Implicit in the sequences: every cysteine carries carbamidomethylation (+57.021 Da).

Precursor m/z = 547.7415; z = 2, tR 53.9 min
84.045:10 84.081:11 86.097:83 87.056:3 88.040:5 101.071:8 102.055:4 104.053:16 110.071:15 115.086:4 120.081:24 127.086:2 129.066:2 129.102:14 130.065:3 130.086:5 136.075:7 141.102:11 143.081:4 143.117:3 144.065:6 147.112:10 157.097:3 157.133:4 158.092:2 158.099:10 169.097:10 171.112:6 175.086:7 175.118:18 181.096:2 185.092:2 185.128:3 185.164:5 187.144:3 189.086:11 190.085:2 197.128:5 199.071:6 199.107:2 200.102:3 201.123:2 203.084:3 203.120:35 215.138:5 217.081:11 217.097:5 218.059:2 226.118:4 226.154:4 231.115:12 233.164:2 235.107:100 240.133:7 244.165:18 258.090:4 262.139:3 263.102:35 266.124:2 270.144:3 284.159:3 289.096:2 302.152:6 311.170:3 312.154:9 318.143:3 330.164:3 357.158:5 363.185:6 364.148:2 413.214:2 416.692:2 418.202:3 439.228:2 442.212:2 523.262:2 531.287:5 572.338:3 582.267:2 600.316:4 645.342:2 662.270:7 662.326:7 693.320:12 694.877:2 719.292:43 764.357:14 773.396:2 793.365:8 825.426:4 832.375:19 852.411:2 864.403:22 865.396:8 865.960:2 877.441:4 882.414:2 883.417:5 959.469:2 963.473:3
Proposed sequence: DFLGDEQDR
Certainty: very strong, 99%
Chemical formula: C45H67N13O19
Calculated mass: 1093.4676 Da
Error: +0.8 ppm
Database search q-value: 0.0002
Protein match: Envoplakin a (evpla, A0A671YGU6)
Position in protein: 227-235
Protein's organism: Sparus aurata
Measured neutral mass: 1093.468 Da
Ion assignments: 84.05 [immonium E-18], 86.10 [immonium L/I], 88.04 [a1], 101.07 [immonium Q], 102.06 [immonium E], 120.08 [immonium F], 158.09 [y1-17], 175.12 [y1], 235.11 [a2], 263.10 [b2], 416.69 [y7^2+], 418.20 [y3], 662.27 [y5], 719.29 [y6], 832.38 [y7]

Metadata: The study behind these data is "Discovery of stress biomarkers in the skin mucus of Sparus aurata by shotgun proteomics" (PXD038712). This one is from Sparus aurata. Sample conditions: material: skin mucus; treatment: hypoxia. Proteins were subjected to digestion with trypsin. Instrument | Q Exactive.